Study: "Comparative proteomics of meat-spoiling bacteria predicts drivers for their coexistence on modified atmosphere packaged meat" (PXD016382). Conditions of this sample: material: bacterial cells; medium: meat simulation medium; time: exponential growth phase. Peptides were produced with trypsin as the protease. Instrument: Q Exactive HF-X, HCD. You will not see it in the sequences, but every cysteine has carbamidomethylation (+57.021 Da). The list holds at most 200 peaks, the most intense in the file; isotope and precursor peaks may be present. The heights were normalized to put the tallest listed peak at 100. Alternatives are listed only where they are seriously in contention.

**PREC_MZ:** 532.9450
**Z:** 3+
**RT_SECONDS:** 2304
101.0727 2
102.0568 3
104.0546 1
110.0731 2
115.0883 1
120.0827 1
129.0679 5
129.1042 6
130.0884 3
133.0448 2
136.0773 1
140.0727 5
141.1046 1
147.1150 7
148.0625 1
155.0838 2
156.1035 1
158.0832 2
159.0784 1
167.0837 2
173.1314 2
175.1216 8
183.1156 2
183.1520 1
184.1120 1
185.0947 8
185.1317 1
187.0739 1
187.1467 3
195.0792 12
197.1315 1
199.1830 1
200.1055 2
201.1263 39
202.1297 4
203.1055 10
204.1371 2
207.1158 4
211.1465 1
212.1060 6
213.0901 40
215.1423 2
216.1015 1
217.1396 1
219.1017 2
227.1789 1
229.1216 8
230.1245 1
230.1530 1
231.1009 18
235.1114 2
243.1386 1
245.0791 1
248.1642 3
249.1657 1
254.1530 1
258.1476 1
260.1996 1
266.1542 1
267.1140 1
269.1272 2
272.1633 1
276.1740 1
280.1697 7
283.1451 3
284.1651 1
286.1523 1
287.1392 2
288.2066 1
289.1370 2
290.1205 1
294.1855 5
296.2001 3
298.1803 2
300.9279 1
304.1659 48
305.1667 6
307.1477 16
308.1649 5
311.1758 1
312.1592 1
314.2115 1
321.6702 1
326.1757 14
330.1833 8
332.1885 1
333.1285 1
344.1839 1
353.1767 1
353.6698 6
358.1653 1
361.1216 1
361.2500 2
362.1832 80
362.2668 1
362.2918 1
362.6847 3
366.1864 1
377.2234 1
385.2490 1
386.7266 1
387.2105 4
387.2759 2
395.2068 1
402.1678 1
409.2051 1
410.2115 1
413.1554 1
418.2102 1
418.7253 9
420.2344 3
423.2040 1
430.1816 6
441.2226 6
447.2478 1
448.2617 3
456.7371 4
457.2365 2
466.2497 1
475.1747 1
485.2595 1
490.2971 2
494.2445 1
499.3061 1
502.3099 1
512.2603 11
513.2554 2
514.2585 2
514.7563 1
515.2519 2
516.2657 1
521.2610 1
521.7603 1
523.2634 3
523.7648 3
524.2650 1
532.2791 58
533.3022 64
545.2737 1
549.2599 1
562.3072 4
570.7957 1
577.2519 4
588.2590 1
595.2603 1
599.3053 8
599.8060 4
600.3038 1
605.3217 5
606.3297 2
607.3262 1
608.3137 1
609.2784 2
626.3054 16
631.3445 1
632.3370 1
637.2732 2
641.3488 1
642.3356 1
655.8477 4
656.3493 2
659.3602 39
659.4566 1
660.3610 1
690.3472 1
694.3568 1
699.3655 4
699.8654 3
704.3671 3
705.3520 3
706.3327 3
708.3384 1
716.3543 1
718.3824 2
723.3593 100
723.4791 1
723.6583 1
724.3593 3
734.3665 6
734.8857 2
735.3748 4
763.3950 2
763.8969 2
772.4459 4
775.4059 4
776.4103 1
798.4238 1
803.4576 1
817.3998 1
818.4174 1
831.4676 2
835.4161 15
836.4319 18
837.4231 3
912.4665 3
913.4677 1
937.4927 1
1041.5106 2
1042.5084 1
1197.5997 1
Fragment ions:
  175.1216 y1+ +R
  288.2066 y2+ +I
  387.2759 y3+ +V
  502.3099 y4+ +D
  704.3671 y6+ +SD
  775.4059 y7+ +A
  912.4665 y8+ +H
  456.7371 y8++
  1041.5106 y9+ +E
  521.2610 y9++
  570.7957 y10++ +V
  1197.5997 y11+ +G
  599.3053 y11++
  655.8477 y12++ +L
  699.3655 y13++ +S
  734.8857 y14++ +A
  763.3950 y15++ +G
  129.0679 b2+ +AG
  200.1055 b3+ +A
  287.1392 b4+ +S
  269.1272 b4-H2O+
  101.0727 a2+
  102.0568 immonium E
  110.0731 immonium H
  457.2365 y8++ M+1
  521.7603 y9++ M+1
  599.8060 y11++ M+1
  600.3038 y11++ M+2
  656.3493 y12++ M+1
  699.8654 y13++ M+1
  763.8969 y15++ M+1
  776.4103 y7+ M+1
  913.4677 y8+ M+1
  1042.5084 y9+ M+1
Putative IDs: {"AGASLGVEHASDDVIR": "probable"}
Elemental formula: C66H109N21O25; Precursor mass error: +14.3 ppm; Backbone bonds with an ion: 14 of 15; Protein: Ribonuclease M5 (rnmV, A0A1D2L0G5); Location: 90-105; Organism: Brochothrix thermosphacta; Stretches of unproven order: S11-D12
Looks chimeric with: ETLPNAM[Oxidation]FK (2+, m/z 533.77): y1+ 147.1150, b2+ 231.1009, y2+ 294.1855, b3+ 344.1839, y3+ 441.2226, y4+ 512.2603, y5+ 626.3054, y6+ 723.3593, y8+ 937.4927